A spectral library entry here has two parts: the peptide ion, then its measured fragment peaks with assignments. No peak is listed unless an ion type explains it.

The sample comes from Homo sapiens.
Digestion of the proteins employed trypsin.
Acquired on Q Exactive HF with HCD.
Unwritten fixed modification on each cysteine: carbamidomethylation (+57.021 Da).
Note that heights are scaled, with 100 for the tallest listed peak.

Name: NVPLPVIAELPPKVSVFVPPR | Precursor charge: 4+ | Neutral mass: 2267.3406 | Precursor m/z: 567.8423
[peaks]
	120.081=19 immonium F
	169.133=22 internal VP-CO
	175.119=15 y1
	183.149=41 internal PL-CO
	185.115=5 y3²⁺
	186.124=100 a2
	197.128=28 internal VP
	201.087=8 internal AE
	211.144=21 internal PL
	214.118=23 b2
	226.155=8 internal PK
	272.171=6 y2
	308.196=5 internal PLP
	310.212=16 internal VPL
	311.171=4 b3
	314.170=11 internal IAE
	323.207=12 internal PPK
	351.213=4 y3-H2O
	352.197=9 y3-NH3
	369.224=67 y3
	381.249=8 internal PVIA
	407.266=15 internal VPLP
	424.252=4 b4
	468.292=17 y4
	509.308=5 internal PPKVS
	510.292=20 internal PVIAE
	520.349=7 internal PLPVI
	591.383=7 internal PLPVIA
	608.375=11 internal PPKVSV
	611.868=68 y11²⁺
	615.360=26 y5
	620.376=5 b6
	623.376=14 internal PVIAEL
	668.410=6 y12²⁺
	768.451=8 y14²⁺
	801.461=19 y7
	824.992=10 y15²⁺
	900.528=14 y8
	923.053=12 y17²⁺
	1028.622=5 y9
	1125.677=18 y10
	1222.729=34 y11
$$$$
Confidence: high, 99%